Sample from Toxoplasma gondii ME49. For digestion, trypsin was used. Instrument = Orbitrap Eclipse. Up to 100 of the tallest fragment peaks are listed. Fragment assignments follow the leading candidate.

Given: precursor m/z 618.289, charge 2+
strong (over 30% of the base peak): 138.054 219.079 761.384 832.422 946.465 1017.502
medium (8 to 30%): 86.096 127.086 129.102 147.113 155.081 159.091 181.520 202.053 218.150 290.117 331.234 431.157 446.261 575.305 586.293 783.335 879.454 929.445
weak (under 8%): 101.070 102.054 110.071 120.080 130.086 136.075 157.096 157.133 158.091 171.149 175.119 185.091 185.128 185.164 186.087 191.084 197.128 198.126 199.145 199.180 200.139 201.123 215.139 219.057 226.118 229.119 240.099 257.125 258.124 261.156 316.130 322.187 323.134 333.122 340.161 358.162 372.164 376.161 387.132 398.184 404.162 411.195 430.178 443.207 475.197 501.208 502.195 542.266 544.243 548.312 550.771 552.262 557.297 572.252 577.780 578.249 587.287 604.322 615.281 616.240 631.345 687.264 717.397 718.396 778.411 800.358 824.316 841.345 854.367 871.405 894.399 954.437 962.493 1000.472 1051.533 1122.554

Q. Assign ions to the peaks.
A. 147.11 y1+, 218.15 y2+, 331.23 y3+, 446.26 y4+, 575.31 y5+, 761.38 y6+, 832.42 y7+, 946.47 y8+, 1017.50 y9+, 219.08 b2+, 290.12 b3+, 404.16 b4+, 475.20 b5+, 129.10 y1-H2O+, 130.09 y1-NH3+, 200.14 y2-H2O+, 201.12 y2-NH3+, 557.30 y5-H2O+, 929.45 y8-NH3+, 1000.47 y9-NH3+, 155.08 b2-CH4SO+, 226.12 b3-CH4SO+, 340.16 b4-CH4SO+, 387.13 b4-NH3+, 841.35 b8-CH4SO+, 954.44 b9-CH4SO+, 191.08 a2+, 586.29 precursor-CH4SO++, 157.13 internal-LA-CO, 158.09 internal-AN-CO, 185.13 internal-LA, 186.09 internal-AN, 229.12 internal-DL, 257.13 internal-ANA, 258.12 internal-AW, 316.13 internal-WE, 333.12 internal-M[Oxidation]AN, 358.16 internal-EDL, 372.16 internal-NAW, 431.16 internal-WED, 443.21 internal-ANAW, 501.21 internal-NAWE, 502.20 internal-AWED, 544.24 internal-WEDL, 86.10 immonium L/I, 102.05 immonium E, 159.09 immonium W

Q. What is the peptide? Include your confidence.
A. AM[Oxidation]ANAWEDLAK (confidence 99%)

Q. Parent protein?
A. Thioredoxin domain-containing protein (TGME49_247350, A0A125YFL4), residues 162 to 172.

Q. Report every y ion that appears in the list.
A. y1, y2, y3, y4, y5, y6, y7, y8 and y9.

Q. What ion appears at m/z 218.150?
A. The identity of the m/z 218.150 peak is y2+: the last 2 residues (AK), charge 1+.

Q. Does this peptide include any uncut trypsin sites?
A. Count: 0.